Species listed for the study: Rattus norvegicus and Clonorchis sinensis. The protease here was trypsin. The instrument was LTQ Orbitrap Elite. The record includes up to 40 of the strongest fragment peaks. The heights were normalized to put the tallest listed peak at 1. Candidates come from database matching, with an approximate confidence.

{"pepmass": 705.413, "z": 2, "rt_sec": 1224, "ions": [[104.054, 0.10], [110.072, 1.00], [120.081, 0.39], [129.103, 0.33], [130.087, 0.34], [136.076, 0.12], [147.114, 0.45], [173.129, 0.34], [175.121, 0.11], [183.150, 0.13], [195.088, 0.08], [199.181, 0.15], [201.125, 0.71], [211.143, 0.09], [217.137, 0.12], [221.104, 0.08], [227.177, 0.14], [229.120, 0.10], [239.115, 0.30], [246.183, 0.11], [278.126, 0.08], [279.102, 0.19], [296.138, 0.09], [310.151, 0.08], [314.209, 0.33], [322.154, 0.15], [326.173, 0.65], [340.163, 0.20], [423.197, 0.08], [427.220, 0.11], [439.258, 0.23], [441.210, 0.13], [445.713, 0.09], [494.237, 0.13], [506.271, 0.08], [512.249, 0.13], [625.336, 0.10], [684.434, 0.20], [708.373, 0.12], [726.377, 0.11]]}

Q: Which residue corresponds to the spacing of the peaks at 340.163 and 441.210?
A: The gap equals 101.047 and corresponds to threonine (T), which has a residue mass of 101.048.

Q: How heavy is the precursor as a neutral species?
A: 1408.811 Da, where the mass equals 2 times (m/z − 1.00728).

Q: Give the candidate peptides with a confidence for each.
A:
* TTHTALTPLDLVK, 0.99

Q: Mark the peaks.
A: 110.07 is Imm-H, 326.17 is PLD internal, 147.11 is y1, 130.09 is y1-NH3, 129.10 is y1-H2O, 439.26 is PLDL internal, 340.16 is b3, 684.43 is y6, 322.15 is b3-H2O, 441.21 is b4, 494.24 is b5-H2O, 512.25 is b5, 708.37 is b7-H2O, 246.18 is y2, 726.38 is b7, 427.22 is TPLD internal, 625.34 is b6, 423.20 is b4-H2O, 310.15 is HTA internal

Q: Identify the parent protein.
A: Phosphate carrier protein mitochondrial (CLF_102351, H2KPP1, Clonorchis sinensis), residues 245 to 257; it is shared, with other genes numbering 1.

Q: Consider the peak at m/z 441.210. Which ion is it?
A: You are looking at b4 at m/z 441.210, which corresponds to the first 4 residues (TTHT), charge 1+.

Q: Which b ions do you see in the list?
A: b3, b4, b5, b6 and b7.